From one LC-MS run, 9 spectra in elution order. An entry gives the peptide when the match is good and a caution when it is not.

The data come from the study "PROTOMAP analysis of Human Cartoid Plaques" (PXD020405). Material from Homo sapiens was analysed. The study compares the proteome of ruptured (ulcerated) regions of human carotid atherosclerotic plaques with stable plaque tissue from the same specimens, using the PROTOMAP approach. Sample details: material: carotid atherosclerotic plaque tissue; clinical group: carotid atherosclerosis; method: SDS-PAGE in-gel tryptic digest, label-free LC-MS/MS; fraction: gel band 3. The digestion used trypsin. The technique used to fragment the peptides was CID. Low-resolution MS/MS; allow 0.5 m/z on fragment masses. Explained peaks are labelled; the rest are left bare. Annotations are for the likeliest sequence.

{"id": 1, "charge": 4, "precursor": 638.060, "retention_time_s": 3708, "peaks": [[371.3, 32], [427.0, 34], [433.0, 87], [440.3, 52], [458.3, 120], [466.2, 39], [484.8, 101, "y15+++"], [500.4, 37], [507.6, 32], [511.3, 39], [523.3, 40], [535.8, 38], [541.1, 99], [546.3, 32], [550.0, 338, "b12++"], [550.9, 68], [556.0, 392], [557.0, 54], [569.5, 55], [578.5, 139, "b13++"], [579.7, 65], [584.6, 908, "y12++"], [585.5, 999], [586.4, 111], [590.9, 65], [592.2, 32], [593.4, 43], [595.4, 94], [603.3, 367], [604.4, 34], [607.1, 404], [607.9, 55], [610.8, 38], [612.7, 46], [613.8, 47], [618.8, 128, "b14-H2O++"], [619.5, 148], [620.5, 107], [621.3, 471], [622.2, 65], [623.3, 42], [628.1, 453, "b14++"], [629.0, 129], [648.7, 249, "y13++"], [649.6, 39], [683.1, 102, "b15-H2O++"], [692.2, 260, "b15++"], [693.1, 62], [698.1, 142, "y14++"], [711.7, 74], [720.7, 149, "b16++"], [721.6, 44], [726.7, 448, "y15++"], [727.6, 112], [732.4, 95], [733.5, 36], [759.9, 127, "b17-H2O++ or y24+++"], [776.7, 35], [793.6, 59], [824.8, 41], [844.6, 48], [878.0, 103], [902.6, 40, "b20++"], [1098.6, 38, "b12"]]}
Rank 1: GDTGAKGEP(ox)GP(ox)VGVQGPP(ox)GPAGEEGKR (30%)

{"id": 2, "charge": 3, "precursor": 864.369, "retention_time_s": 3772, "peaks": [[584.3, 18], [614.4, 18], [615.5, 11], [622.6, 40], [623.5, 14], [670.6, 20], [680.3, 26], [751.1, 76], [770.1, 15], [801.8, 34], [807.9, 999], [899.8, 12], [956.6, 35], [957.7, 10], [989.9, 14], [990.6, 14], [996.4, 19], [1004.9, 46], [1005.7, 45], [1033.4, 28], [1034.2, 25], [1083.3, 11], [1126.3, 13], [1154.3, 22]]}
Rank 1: no reliable match

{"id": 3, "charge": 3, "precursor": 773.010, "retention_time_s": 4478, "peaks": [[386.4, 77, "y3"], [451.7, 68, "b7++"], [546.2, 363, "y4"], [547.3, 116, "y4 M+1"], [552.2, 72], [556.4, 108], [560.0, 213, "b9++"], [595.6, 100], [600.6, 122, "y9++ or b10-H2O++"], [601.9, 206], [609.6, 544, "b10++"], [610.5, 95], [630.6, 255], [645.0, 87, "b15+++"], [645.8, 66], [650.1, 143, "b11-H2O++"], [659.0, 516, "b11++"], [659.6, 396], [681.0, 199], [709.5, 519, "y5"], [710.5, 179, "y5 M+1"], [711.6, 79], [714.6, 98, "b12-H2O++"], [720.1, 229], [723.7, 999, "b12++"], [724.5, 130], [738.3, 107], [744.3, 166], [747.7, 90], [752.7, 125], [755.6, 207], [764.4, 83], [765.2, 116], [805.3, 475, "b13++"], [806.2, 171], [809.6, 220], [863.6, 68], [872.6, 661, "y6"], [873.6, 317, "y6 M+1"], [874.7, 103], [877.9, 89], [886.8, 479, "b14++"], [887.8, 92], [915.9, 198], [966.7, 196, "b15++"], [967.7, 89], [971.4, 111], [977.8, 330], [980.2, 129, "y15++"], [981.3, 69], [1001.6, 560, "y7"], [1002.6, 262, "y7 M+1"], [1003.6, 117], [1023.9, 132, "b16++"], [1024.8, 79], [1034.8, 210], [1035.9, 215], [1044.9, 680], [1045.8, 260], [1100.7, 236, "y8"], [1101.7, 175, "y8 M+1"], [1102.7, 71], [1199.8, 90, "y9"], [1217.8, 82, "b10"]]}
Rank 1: TKEE(cam)YGHSEVVEYYC(cam)NPR (50%); TKE(cam)EYGHSEVVEYYC(cam)NPR (15%); TKEEYGH(cam)SEVVEYYC(cam)NPR (5%)
Too few site-determining ions to place the modification firmly.

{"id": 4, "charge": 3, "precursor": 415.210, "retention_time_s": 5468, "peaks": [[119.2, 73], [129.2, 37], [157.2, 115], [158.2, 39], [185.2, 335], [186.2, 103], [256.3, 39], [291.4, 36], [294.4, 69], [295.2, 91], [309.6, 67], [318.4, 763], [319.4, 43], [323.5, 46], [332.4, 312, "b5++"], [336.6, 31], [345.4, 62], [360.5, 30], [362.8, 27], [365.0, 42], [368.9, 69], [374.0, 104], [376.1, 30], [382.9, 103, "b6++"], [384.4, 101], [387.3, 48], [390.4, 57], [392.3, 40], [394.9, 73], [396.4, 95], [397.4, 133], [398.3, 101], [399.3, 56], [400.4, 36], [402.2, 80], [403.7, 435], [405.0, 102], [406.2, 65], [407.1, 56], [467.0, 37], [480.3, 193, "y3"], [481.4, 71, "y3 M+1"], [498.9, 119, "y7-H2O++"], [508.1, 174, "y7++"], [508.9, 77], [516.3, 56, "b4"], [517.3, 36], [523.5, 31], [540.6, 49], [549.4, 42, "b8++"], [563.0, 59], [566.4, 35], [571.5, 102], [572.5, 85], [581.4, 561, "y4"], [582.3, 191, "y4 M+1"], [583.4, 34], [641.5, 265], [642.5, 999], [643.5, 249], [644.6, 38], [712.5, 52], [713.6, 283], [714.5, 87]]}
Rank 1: TKND(cam)FTWFK (65%); TK(cam)NDFTWFK (5%)
Too few site-determining ions to place the modification firmly.

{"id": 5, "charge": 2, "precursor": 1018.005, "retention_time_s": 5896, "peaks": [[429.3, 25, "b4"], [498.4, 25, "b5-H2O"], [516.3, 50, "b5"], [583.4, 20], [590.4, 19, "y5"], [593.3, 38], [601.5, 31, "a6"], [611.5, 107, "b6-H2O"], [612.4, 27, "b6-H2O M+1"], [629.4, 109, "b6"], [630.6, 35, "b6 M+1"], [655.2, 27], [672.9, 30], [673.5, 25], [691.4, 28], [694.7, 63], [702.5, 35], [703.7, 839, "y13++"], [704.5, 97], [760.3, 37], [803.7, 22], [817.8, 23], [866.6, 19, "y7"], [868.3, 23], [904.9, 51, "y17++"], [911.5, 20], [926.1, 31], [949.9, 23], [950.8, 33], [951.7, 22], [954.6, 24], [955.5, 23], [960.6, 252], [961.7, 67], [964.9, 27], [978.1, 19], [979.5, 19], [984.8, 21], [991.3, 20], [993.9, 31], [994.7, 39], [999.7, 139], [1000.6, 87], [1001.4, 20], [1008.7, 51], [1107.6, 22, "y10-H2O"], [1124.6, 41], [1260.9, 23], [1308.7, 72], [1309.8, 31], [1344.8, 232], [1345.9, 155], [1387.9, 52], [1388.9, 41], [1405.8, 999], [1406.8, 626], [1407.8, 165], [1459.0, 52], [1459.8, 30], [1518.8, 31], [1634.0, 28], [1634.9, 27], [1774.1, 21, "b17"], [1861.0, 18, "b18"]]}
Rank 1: LLSDSLPPSTGTFQ(deam)EAQSR (70%); LLSDSLPPSTGTFQEAQ(deam)SR (15%)
Too few site-determining ions to place the modification firmly.
Protein match: Talin-1 (TLN1, Q9Y490)

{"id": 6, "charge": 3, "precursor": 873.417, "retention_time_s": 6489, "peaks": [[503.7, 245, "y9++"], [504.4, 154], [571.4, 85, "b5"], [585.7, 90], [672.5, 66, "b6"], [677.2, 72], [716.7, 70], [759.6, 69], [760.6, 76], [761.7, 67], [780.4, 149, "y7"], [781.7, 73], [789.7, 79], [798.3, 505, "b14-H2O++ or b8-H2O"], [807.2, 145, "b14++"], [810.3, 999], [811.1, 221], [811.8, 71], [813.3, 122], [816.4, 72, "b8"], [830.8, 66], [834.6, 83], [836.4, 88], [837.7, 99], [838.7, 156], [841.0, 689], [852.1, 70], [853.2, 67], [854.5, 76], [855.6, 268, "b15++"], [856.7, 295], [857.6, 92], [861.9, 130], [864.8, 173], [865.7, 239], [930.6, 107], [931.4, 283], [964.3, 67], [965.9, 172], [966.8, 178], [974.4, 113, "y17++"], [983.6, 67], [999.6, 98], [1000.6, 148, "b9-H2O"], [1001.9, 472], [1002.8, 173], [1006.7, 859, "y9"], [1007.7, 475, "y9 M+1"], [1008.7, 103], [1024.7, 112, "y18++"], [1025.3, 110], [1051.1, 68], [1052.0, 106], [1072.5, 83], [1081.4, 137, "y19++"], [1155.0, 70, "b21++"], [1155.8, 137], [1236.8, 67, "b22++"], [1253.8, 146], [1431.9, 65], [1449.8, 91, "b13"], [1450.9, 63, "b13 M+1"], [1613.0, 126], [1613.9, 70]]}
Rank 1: NTEILTGSW(ox)SDQTYPEGTQAIYK (35%)

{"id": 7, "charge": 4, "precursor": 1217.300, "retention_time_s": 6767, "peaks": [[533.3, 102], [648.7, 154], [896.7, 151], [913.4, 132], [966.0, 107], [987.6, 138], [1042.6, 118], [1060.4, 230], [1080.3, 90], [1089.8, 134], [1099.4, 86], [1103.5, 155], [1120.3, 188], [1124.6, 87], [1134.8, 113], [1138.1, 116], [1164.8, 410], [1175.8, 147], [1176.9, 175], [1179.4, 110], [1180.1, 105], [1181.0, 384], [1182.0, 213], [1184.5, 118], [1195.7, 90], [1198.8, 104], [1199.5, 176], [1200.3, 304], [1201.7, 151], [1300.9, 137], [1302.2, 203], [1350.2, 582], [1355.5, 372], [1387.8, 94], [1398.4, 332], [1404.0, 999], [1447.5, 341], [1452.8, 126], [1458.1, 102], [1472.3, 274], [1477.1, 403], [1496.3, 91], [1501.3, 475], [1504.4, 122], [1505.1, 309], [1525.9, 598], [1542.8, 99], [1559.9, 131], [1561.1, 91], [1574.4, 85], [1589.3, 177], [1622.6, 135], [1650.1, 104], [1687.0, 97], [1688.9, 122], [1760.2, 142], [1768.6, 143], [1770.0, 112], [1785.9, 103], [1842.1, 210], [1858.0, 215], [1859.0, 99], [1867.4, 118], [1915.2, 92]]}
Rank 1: not identified

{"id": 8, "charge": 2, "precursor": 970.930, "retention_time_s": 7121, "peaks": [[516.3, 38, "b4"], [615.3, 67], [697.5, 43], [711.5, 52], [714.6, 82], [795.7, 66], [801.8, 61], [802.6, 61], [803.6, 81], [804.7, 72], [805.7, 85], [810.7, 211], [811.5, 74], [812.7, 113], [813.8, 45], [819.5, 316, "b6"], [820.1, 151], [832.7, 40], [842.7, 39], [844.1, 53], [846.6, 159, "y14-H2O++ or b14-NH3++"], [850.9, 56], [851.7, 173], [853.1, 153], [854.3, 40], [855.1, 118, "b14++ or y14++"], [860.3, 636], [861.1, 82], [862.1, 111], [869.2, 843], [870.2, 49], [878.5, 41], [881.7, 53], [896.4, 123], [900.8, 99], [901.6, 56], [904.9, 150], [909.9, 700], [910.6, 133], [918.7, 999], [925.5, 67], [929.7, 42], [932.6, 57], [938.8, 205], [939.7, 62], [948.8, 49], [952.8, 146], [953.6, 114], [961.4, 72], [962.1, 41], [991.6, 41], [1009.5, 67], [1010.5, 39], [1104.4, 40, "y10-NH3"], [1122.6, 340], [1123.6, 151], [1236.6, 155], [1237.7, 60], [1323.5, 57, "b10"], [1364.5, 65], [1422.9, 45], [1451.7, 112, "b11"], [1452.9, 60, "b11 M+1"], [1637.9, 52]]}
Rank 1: DDRERFC(cam)ENTQAGEGR isolated at M+1 (60%)

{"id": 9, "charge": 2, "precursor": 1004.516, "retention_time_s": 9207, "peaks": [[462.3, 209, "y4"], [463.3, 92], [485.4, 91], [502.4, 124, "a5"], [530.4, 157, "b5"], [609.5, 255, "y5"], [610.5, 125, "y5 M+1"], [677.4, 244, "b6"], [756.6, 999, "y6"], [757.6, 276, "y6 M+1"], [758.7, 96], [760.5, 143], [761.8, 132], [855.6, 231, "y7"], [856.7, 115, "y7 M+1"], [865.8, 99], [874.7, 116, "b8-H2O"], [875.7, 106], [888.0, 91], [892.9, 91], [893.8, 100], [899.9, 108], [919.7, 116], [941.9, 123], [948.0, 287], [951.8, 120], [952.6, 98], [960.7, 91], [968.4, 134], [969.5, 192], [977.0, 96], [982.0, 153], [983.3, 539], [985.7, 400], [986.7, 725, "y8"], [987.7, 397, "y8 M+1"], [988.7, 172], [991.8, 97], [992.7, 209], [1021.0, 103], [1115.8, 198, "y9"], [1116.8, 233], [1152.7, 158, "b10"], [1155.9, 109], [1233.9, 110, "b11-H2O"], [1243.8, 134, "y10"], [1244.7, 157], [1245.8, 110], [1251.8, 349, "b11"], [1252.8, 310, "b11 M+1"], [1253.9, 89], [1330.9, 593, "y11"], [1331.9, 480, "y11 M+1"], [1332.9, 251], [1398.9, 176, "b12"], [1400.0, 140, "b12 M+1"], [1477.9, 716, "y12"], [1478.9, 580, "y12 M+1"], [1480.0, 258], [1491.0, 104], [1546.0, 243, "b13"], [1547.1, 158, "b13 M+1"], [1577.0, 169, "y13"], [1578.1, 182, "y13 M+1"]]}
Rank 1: LGLFVFSQEMVFFSDLK isolated at M+1 (85%); LGLFVFSQ(deam)EMVFFSDLK (5%)
Either deamidation, or the instrument picked a heavier isotope.
Protein match: Thrombospondin-1 (THBS1, P07996)